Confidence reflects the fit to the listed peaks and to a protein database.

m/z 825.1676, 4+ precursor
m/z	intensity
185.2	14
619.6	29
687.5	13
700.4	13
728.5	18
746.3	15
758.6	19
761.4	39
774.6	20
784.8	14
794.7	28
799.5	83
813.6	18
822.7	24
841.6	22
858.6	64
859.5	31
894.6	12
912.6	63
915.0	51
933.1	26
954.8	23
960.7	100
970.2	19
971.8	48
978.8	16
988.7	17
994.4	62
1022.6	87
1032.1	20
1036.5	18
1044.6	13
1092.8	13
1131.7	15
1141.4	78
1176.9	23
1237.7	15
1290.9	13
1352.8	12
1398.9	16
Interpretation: VLM(cam)TSEDLAPNKILAEYDSKYGDEIQVAK
ID confidence: 0.35
Competing matches: VLMTSE(cam)DLAPNKILAEYDSKYGDEIQVAK, 0.15; VLMTSED(cam)LAPNKILAEYDSKYGDEIQVAK, 0.10; (cam)-VLMTSEDLAPNKILAEYDSKYGDEIQVAK, 0.10
Precursor neutral mass: 3296.641 Da
Labelled peaks under the best match: 687.5 y6 | 1022.6 y9 | 1237.7 y11 | 619.6 y11^2 | 1352.8 y12 | 758.6 y13^2 | 858.6 y15^2 | 915.0 y16^2 | 971.8 y17^2 | 1092.8 y19^2 | 1141.4 y20^2 | 761.4 y20^3 | 1176.9 y21^2 | 784.8 y21^3 | 1290.9 y23^2 | 1398.9 y25^2 | 933.1 y25^3 | 841.6 y8-H2O | 700.4 b6-H2O | 185.2 a2 | 822.7 y22^3 or y14^2

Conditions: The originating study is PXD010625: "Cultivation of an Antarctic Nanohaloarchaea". Conditions of this sample: run type: fraction series; organism: Candidatus Nanohaloarchaeum antarcticus with Halorubrum lacusprofundi (enrichment co-culture); material: cells (whole cell protein extract); extract: SDS-PAGE gel slice, in-gel trypsin digest; fraction: gel slice 52-95 kDa. Proteins were proteolysed with trypsin. Mass spectrometer: Orbitrap Fusion Lumos. Fragment tolerance: 0.5 m/z.